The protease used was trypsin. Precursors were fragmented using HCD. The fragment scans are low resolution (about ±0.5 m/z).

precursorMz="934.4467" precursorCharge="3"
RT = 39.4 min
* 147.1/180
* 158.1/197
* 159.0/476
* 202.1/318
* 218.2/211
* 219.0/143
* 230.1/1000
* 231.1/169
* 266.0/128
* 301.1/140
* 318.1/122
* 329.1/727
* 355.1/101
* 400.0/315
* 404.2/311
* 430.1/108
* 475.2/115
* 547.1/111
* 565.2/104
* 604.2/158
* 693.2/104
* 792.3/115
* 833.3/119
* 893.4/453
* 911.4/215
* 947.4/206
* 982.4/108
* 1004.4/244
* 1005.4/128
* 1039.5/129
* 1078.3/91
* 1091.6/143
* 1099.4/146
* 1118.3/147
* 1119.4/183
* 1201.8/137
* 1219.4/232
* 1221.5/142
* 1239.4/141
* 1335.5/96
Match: [+57.0215]-GDVAFVKHQTVTQNTNGNNDEAWAK
Match confidence: 70%
Measured neutral mass: 2800.318 Da
Identified fragments: y1 at 147.1 | immonium W at 159.0 | a2 at 202.1 | y2 at 218.2 | b2 at 230.1 | a3 at 301.1 | b3 at 329.1 | b4 at 400.0 | y3 at 404.2 | y4 at 475.2 | b5 at 547.1 | y5 at 604.2 | b14^2 at 792.3 | y7 at 833.3 | b8-H2O at 893.4 | b8 at 911.4 | y8 at 947.4 | y9 at 1004.4 | y9 M+1 at 1005.4 | b9 at 1039.5 | y19^2 at 1078.3 | b20^2 at 1099.4 | y10 at 1118.3 | y21^2 at 1201.8 | y11 at 1219.4 | b11-H2O at 1221.5 | b11 at 1239.4